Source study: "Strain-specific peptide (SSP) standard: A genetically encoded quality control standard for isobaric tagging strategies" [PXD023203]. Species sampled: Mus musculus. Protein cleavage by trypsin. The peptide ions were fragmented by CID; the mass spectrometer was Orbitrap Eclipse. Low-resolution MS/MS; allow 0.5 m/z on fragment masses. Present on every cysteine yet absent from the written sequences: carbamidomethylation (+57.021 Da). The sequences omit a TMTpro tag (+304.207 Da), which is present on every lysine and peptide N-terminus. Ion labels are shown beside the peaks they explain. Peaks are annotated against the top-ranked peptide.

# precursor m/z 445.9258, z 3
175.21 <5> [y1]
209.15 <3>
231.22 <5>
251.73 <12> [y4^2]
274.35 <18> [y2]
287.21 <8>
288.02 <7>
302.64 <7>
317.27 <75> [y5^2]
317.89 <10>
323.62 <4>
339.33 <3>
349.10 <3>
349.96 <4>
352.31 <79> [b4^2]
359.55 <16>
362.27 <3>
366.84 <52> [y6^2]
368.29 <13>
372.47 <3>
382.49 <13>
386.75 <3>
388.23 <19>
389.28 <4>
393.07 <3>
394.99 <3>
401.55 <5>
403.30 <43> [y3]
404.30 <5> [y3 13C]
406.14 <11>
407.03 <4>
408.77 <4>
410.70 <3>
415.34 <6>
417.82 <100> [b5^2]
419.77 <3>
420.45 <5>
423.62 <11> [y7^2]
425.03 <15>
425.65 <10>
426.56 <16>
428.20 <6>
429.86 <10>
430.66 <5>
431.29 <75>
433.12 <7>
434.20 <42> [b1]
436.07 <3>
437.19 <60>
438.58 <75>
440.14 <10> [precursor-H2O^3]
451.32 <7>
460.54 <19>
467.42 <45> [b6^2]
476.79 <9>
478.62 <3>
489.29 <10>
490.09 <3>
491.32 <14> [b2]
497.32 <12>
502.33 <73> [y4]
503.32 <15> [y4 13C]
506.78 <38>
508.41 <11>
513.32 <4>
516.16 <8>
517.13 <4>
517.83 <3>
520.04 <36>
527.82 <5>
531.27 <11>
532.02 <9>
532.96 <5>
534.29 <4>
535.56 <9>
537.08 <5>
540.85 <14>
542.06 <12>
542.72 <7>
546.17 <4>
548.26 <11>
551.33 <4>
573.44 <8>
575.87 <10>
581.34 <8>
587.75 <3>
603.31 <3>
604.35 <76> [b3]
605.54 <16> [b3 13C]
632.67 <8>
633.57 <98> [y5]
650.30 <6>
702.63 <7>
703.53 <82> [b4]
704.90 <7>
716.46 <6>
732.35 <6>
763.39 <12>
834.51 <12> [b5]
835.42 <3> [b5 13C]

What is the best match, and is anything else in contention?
{"EGLVMVEVR": "almost certain, 99%"}

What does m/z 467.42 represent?
You are looking at b6^2 at m/z 467.42, which corresponds to the first 6 residues (EGLVMV), charge 2+.

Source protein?
Staphylococcal nuclease domain-containing protein 1 (Snd1, Q78PY7), residues 858 to 866.

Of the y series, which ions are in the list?
y1, y2, y3, y4, y5, y6 and y7.

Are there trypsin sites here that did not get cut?
Missed cleavages: none.